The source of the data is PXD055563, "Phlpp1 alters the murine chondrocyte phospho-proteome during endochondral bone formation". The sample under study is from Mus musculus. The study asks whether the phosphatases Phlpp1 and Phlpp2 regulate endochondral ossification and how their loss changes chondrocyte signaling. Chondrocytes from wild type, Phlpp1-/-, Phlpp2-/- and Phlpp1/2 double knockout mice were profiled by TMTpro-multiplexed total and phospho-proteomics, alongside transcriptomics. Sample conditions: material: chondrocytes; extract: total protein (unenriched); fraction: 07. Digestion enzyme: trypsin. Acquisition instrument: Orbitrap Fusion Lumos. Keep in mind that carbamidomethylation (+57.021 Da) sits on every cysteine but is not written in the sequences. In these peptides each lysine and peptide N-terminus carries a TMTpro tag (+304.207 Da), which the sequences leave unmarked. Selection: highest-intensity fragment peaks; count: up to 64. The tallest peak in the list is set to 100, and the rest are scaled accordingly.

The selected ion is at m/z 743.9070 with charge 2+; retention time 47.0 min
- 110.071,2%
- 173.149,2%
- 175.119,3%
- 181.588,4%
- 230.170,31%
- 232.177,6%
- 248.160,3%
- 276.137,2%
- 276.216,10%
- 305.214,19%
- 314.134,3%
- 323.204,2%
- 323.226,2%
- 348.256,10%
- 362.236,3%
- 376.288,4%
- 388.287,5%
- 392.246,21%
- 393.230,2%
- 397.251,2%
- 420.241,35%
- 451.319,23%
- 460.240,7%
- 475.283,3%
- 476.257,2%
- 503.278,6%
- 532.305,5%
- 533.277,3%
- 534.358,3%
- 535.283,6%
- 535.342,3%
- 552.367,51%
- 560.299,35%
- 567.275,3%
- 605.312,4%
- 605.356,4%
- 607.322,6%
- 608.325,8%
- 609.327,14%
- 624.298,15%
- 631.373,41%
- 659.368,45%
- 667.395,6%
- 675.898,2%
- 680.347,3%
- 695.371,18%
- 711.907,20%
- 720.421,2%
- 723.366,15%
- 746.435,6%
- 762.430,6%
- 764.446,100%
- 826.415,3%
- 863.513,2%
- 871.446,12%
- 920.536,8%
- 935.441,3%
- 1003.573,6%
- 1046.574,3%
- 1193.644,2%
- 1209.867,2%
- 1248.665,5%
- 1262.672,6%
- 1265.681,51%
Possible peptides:
1. DM[Oxidation]GVPDTK [99%]
Mods: oxidation on M2; Backbone bonds with an ion: 7 of 7; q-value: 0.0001; Protein match: Monocarboxylate transporter 4 (Slc16a3, P57787); Residues: 259-266; Observed mass: 1485.799 Da; Residues the ladder does not order: none
Matched peaks:
whole tag	305.214
internal-PDT	314.134
a(1)	392.246
b(1)	420.241
y(1)	451.319
b(2)-CH4SO	503.278
y(2)-H2O	534.358
y(2)-NH3	535.342
y(2)	552.367
b(3)-CH4SO	560.299
b(2)	567.275
b(3)	624.298
b(4)-CH4SO	659.368
y(3)	667.395
a(4)	695.371
parent-CH4SO²⁺	711.907
b(4)	723.366
y(4)-H2O	746.435
y(4)	764.446
y(5)	863.513
b(6)-CH4SO	871.446
y(6)	920.536
b(6)	935.441
y(7)-CH4SO	1003.573